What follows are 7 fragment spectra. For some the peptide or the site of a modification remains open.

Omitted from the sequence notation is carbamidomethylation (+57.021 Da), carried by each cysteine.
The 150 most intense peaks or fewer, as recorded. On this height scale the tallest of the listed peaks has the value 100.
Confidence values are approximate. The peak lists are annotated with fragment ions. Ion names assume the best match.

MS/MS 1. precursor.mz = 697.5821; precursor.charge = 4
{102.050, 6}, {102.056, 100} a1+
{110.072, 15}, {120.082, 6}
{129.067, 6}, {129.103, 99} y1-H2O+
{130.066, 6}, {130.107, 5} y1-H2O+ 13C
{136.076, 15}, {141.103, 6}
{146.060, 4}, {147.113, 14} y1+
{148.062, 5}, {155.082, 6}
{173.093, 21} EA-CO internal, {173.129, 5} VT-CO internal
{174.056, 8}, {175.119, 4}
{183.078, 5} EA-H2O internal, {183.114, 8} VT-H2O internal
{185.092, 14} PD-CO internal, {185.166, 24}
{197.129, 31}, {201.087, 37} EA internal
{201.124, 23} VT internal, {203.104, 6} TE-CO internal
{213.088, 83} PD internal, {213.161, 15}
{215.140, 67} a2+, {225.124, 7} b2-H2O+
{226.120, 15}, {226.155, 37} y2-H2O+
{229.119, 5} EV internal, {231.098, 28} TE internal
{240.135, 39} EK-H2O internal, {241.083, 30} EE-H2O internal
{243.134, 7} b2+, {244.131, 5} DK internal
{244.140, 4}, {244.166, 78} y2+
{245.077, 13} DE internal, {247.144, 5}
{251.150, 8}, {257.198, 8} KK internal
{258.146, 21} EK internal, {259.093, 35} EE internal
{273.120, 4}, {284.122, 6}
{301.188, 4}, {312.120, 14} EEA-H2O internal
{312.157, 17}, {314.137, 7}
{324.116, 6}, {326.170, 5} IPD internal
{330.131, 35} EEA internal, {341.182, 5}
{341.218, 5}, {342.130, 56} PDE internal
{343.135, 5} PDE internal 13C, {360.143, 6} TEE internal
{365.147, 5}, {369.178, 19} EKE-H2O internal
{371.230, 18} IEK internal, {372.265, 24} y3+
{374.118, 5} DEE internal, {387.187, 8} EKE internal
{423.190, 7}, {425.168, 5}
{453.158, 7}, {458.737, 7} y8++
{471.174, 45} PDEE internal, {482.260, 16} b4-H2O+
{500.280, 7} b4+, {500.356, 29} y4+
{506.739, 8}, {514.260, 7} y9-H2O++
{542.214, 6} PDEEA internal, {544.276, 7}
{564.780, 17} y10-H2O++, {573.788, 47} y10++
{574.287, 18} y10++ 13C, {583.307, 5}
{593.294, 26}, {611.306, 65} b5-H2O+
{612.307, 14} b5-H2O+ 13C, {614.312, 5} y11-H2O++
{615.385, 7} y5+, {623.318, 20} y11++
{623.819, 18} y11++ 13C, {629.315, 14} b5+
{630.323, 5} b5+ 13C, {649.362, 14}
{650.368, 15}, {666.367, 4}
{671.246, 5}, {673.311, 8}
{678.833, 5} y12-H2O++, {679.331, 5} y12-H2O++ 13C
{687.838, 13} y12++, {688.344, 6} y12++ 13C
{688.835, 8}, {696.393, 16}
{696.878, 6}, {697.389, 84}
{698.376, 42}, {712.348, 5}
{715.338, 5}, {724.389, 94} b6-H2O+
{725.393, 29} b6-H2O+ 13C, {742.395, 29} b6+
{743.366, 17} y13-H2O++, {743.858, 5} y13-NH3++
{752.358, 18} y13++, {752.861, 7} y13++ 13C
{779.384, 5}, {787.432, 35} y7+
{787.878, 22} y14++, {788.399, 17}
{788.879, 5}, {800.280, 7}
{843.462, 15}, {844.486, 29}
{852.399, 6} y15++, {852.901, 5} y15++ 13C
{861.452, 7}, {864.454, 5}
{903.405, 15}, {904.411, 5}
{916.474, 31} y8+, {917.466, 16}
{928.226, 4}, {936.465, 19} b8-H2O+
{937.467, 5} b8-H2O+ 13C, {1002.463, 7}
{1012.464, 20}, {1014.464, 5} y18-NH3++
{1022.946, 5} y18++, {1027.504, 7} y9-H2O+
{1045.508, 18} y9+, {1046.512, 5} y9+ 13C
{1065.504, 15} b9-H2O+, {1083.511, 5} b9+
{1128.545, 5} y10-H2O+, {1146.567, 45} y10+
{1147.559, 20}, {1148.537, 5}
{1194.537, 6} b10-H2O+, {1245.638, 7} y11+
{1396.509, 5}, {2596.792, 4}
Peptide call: EIEKEIPDEEAEEVTEEGDDKKPK as its M+1 isotope
Conf.: 99%
Bonds covered: 18 of 23

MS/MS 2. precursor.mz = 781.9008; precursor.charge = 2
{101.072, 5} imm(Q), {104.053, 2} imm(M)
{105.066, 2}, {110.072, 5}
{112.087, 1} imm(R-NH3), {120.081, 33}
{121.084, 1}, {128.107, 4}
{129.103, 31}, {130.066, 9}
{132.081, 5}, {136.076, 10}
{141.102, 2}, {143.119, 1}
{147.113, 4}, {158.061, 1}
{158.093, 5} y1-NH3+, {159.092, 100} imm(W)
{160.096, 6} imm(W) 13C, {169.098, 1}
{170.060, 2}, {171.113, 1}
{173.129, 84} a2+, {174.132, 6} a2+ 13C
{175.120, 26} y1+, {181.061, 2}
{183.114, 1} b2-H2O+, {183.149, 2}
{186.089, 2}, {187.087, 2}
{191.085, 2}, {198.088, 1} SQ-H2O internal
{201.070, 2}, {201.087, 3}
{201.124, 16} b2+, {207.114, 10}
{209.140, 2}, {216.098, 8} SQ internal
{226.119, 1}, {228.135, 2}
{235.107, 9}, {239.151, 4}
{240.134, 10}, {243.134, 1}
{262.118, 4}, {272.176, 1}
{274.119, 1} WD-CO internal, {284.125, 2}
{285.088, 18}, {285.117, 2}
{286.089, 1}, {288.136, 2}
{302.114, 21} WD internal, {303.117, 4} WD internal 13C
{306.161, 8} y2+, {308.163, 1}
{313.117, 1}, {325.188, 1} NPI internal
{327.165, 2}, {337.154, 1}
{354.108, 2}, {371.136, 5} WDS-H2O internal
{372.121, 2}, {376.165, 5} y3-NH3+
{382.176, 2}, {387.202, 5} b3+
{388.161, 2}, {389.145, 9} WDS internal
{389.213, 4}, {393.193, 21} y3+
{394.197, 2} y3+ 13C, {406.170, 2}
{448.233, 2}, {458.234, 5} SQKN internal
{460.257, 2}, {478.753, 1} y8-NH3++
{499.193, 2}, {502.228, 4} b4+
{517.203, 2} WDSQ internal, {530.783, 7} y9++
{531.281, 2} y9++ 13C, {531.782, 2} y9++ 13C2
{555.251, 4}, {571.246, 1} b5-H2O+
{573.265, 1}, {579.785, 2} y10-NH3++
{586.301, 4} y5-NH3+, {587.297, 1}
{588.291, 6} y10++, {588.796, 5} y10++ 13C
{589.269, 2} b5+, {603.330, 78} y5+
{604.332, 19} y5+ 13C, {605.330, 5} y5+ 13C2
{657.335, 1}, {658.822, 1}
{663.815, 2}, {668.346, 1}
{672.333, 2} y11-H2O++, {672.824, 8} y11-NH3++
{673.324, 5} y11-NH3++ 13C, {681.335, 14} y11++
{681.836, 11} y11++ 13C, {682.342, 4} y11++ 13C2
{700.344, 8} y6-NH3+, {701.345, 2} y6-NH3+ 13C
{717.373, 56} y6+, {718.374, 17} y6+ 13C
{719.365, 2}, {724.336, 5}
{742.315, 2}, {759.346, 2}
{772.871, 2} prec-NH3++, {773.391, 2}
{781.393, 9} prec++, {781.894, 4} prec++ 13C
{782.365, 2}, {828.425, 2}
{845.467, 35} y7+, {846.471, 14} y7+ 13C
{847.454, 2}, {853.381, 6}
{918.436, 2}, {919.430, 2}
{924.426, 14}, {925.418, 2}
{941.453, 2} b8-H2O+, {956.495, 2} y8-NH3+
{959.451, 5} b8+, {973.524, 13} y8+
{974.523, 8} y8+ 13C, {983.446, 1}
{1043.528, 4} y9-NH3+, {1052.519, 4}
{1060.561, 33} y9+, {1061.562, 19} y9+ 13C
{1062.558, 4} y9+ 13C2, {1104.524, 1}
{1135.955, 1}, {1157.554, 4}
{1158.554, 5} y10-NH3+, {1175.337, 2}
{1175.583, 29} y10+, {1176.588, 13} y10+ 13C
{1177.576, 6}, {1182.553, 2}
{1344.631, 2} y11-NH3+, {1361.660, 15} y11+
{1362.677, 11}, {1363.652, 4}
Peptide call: SIWDSQKNPISMR as its M+1 isotope
Conf.: 99%
Bonds covered: 10 of 12

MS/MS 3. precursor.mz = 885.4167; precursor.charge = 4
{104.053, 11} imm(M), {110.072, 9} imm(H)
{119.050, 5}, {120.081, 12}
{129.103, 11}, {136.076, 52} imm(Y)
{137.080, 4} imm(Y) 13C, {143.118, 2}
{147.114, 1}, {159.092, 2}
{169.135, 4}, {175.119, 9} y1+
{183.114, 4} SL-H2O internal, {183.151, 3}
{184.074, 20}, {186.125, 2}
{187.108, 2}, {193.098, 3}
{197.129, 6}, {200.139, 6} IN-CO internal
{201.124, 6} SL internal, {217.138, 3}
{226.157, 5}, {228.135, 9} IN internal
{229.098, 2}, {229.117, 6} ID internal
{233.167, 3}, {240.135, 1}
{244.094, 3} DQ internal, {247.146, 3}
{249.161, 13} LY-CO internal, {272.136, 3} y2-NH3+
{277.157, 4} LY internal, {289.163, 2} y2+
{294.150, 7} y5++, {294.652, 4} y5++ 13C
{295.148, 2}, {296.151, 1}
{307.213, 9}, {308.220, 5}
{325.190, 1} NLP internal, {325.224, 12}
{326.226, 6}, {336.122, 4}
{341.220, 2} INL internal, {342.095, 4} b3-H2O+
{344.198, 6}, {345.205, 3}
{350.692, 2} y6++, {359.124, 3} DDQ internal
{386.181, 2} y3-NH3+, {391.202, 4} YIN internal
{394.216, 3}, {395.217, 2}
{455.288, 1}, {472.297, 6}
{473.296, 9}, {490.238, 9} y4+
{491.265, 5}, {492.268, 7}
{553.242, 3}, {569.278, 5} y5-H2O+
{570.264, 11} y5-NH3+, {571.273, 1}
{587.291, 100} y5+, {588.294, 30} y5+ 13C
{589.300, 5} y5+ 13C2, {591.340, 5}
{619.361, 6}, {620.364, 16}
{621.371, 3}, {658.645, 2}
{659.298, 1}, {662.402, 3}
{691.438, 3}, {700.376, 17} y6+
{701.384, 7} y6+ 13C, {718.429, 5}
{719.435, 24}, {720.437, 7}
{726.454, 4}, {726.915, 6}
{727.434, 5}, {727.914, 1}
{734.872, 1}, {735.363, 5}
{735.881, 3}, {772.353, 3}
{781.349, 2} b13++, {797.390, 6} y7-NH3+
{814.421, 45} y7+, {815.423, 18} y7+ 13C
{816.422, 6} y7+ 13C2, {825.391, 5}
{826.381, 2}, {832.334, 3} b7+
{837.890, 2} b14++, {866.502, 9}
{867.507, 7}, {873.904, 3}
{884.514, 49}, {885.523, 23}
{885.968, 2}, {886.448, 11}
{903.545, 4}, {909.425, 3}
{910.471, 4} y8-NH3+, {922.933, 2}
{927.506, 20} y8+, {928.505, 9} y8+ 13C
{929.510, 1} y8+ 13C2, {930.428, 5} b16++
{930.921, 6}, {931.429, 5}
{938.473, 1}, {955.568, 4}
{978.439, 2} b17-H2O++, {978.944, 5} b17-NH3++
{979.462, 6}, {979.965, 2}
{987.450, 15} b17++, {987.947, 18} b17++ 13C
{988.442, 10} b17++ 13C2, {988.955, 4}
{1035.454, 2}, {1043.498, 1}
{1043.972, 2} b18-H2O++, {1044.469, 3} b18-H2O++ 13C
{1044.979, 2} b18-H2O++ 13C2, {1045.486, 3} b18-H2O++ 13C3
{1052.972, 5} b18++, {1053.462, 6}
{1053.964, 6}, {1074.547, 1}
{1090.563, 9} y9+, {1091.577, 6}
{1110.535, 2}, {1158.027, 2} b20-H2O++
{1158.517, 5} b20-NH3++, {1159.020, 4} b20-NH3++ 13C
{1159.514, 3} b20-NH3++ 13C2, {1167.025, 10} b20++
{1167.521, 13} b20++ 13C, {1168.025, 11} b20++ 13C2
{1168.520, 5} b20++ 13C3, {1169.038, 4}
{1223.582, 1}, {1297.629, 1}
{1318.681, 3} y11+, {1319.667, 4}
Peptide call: EDDQKSEYSLTQHLANNMIDLYINLPSNNR as its M+3 isotope
Conf.: 90%
Bonds covered: 16 of 29

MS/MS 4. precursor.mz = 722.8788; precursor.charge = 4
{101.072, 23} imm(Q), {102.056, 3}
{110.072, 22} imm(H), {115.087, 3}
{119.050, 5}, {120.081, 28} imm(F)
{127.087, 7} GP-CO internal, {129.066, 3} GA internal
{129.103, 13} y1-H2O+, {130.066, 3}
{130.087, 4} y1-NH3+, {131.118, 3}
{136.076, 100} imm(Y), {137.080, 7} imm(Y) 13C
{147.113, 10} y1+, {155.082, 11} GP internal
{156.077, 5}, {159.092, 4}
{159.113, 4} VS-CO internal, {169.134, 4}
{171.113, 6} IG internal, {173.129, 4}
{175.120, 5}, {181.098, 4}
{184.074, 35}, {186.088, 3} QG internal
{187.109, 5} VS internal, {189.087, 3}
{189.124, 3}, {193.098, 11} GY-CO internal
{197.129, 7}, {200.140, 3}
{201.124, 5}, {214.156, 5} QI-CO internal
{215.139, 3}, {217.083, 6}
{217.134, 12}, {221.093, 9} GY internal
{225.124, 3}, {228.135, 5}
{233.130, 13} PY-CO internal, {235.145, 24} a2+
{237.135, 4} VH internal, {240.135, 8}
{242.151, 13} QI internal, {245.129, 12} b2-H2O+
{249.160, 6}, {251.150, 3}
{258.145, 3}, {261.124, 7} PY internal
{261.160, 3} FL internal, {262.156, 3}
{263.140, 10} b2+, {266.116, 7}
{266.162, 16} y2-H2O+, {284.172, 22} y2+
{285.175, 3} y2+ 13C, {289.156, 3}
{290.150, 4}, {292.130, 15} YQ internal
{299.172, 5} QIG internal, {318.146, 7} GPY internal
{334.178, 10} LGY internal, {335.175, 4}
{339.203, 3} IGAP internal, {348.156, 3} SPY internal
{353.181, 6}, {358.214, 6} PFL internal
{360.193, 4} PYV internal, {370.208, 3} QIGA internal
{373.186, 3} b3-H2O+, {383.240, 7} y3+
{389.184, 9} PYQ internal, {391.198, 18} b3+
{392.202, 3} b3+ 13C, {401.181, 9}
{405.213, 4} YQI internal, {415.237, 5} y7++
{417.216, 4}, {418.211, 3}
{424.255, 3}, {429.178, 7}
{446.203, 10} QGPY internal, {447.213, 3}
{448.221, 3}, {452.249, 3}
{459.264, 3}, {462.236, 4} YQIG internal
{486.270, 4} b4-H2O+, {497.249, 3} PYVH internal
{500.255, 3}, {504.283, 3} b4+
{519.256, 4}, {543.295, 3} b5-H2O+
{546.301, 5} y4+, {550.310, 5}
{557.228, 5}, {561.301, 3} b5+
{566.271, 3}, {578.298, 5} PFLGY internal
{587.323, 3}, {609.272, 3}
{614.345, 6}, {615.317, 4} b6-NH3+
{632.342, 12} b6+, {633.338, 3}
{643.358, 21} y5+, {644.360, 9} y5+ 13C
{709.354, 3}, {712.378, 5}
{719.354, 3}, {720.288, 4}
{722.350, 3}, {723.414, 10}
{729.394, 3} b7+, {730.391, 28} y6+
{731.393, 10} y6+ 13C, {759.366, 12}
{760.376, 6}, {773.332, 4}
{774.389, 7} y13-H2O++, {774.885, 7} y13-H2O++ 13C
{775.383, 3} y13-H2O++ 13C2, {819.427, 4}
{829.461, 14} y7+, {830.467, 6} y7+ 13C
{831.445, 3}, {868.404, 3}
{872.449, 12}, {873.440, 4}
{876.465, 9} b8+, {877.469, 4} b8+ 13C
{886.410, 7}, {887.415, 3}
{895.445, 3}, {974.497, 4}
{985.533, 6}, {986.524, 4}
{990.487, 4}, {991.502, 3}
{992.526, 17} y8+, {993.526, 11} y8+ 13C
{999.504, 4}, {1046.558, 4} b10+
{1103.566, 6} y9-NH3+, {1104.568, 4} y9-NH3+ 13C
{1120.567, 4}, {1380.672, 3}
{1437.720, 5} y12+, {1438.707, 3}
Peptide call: VYQIGAPFLGYLQGPYQYVSPYVHK as its M+1 isotope
Conf.: 98%
Bonds covered: 17 of 24

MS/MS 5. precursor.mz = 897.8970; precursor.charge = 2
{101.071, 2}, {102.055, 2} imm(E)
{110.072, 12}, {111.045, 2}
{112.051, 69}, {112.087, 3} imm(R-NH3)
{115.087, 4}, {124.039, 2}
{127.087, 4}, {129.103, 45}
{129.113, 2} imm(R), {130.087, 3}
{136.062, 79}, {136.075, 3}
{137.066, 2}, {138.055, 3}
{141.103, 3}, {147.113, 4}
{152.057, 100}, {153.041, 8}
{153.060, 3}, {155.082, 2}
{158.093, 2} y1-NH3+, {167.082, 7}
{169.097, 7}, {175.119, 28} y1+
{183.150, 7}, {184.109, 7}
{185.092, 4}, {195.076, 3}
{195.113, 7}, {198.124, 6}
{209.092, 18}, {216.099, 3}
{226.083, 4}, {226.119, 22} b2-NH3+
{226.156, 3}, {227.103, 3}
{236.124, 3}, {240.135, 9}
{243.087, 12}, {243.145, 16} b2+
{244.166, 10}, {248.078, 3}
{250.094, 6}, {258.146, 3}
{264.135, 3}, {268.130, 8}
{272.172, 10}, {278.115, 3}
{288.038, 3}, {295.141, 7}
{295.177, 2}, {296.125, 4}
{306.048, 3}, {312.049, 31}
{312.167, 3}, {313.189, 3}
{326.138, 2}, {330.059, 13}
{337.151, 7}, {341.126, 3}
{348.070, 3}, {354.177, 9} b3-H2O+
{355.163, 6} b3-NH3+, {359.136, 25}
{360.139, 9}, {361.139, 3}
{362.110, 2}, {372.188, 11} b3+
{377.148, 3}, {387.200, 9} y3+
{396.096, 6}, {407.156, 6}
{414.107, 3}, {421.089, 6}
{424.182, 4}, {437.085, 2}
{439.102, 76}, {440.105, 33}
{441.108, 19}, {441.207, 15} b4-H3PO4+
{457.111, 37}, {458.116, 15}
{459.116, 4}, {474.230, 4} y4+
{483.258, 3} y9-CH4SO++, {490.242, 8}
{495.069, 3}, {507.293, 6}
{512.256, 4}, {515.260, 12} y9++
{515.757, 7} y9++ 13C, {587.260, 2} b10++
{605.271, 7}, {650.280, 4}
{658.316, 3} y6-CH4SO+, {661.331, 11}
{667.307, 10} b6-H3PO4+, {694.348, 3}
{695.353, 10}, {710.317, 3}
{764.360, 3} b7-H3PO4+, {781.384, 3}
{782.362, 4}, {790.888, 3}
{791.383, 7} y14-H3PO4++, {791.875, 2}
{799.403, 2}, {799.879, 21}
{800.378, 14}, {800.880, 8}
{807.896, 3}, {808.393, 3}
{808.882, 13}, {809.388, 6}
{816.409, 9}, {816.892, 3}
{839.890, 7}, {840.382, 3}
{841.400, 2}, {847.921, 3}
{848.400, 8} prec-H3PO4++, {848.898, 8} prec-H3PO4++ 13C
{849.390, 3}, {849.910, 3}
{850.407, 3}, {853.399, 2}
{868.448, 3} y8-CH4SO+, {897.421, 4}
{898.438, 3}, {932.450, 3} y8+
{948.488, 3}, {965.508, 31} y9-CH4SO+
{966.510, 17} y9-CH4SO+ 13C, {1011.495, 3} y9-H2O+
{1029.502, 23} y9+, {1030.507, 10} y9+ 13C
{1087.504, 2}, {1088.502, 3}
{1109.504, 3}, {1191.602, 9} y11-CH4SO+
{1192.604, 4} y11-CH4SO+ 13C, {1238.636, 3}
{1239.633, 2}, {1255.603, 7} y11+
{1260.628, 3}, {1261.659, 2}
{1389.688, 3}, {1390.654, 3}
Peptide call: NKES(+79.97)PEPPLTM(+15.99)SPDR as its M+1 isotope
Conf.: 99%
Bonds covered: 9 of 14

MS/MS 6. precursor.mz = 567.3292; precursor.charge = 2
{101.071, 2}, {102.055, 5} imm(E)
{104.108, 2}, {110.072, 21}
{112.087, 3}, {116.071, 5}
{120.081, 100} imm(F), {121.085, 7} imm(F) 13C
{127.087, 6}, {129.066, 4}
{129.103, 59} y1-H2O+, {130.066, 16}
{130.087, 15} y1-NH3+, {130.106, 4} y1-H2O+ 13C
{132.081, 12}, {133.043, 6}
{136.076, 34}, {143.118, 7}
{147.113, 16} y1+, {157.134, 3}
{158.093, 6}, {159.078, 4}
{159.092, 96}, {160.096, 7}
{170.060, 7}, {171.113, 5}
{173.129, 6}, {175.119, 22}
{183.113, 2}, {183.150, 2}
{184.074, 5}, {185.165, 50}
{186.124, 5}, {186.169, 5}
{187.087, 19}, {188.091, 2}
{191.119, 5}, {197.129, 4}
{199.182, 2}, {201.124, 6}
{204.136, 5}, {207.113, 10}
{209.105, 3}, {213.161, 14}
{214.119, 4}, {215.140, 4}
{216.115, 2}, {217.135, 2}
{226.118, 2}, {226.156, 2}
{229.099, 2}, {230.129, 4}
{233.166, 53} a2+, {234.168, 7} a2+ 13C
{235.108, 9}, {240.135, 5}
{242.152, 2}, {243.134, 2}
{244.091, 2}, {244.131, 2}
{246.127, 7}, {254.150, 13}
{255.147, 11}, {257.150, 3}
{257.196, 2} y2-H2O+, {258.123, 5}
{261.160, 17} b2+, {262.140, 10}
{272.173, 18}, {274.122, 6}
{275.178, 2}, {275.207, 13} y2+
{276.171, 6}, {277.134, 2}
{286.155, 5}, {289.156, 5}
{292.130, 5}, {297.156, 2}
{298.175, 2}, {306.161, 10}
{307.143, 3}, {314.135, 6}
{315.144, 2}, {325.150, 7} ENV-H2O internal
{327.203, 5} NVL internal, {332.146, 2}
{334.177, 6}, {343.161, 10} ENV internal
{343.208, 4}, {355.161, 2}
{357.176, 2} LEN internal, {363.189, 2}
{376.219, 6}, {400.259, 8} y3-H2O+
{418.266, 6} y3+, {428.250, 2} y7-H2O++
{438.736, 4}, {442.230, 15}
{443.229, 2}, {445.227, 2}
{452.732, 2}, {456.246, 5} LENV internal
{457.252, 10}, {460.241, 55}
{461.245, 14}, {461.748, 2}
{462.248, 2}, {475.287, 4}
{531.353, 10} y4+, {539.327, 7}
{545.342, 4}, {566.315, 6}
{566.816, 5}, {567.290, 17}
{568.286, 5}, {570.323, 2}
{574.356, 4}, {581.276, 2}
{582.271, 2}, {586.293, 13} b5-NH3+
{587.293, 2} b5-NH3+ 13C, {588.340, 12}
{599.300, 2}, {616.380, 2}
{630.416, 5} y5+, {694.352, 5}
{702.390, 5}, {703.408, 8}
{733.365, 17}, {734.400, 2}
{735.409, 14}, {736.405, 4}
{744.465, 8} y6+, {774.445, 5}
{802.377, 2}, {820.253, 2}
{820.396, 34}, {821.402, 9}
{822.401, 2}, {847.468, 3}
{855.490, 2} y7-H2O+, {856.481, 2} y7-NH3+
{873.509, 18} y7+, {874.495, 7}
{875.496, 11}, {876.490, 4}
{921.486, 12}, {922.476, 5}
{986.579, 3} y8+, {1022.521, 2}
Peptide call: FLENVLE(+14.02)KK
Conf.: 75%

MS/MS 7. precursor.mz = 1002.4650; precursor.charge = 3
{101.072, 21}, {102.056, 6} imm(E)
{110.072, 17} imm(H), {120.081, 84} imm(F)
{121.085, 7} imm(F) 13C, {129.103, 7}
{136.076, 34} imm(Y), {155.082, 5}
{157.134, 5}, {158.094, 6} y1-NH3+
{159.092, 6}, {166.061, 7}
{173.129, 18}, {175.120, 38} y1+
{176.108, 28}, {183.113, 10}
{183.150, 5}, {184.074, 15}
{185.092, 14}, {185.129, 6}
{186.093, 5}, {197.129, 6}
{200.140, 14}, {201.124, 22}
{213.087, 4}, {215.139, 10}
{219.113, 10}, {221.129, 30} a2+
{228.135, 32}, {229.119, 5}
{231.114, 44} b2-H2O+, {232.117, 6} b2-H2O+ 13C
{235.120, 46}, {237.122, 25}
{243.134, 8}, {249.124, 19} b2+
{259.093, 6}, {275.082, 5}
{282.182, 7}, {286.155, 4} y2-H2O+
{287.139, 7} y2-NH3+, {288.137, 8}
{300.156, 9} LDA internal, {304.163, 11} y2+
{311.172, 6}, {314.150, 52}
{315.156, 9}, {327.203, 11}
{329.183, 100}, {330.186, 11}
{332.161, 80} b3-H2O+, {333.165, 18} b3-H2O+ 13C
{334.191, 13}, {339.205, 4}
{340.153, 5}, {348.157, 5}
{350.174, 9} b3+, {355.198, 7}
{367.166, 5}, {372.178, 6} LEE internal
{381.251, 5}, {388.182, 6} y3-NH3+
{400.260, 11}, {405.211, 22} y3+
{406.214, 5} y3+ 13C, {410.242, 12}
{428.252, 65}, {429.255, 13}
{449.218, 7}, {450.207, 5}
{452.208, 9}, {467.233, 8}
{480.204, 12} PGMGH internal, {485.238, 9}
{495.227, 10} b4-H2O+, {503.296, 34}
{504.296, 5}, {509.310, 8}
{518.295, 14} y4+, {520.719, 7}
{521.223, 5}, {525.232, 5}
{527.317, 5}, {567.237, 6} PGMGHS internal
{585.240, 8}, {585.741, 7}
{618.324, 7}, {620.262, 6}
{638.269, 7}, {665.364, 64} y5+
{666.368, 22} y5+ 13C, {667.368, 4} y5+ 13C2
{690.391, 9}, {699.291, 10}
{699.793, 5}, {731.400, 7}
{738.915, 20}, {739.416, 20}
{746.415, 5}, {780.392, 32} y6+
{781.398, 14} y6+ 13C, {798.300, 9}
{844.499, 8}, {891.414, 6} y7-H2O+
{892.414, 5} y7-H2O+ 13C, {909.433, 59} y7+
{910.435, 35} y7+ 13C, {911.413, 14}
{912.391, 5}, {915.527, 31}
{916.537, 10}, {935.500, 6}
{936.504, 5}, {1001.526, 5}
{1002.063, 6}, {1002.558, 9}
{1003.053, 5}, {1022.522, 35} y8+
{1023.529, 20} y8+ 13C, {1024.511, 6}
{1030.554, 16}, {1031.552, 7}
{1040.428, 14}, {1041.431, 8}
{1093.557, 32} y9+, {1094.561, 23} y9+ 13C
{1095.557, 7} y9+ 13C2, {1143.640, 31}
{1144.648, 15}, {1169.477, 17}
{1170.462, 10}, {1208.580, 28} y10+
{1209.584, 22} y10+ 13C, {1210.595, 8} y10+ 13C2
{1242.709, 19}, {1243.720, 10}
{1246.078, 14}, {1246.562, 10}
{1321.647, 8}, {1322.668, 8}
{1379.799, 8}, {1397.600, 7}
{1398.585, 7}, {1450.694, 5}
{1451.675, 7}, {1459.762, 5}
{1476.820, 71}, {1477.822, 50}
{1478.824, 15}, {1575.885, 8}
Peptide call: FTTYPGMGHSACLEELDAIEDFLTER as its M+3 isotope
Conf.: 99%
Bonds covered: 12 of 25

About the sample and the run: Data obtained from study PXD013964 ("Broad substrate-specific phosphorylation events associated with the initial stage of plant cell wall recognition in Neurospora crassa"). The analysed material came from Neurospora crassa. The sample was digested using trypsin. Source instrument: Q Exactive.